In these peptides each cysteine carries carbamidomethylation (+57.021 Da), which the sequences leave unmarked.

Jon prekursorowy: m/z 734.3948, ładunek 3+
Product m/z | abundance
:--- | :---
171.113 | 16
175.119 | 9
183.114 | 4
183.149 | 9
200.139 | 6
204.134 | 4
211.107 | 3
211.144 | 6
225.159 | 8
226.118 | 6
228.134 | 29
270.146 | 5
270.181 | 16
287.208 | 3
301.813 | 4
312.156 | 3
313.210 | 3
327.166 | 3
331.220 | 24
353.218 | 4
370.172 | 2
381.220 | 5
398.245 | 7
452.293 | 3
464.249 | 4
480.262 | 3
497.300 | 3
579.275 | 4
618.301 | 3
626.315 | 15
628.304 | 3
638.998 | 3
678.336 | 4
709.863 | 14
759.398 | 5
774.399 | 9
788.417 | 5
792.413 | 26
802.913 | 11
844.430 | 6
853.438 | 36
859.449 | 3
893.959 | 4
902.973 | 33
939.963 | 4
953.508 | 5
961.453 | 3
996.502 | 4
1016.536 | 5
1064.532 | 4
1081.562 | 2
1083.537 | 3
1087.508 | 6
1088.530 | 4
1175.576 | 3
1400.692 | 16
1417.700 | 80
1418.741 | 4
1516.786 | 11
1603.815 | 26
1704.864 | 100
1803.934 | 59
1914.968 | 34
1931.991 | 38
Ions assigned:
m/z 1704.86: y16
m/z 1803.93: y17
m/z 1931.99: y18
m/z 1914.97: y18-17
m/z 228.13: internal VQ
m/z 1603.82: y15
m/z 792.41: y7
m/z 331.22: y2
m/z 1400.69: y13-17
m/z 171.11: b2
m/z 270.18: b3
m/z 626.32: internal PQTLAD
m/z 1516.79: y14
m/z 175.12: y1
m/z 774.40: y7-18
m/z 200.14: internal VQ-28
m/z 844.43: y16-17^2+
m/z 226.12: internal PQ
m/z 893.96: y17-17^2+
m/z 961.45: y9-17
m/z 1175.58: y11-17
m/z 313.21: y2-18
m/z 327.17: internal PQT
Ranking:
#1 GLVQVTSVPQTLADFAAGDRR (high, 99%)
Mods: none | Error: +1.2 ppm | Bond coverage: 9 of 20 | Taxon: Sordaria macrospora | Precursor neutral mass: 2200.163 Da | Residues whose order the peaks leave open: G1-L2, V8-D14, F15-D19

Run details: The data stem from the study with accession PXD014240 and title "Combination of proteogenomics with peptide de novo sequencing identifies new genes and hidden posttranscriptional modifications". Sample: Sordaria macrospora. Sample conditions: strain: R19027 (wild type); genotype: wild type; genome: PRJNA391581; material: mycelium; time: 7 days; medium: BMM liquid medium; method: trypsin digestion, pH 8. Digestion was done with trypsin.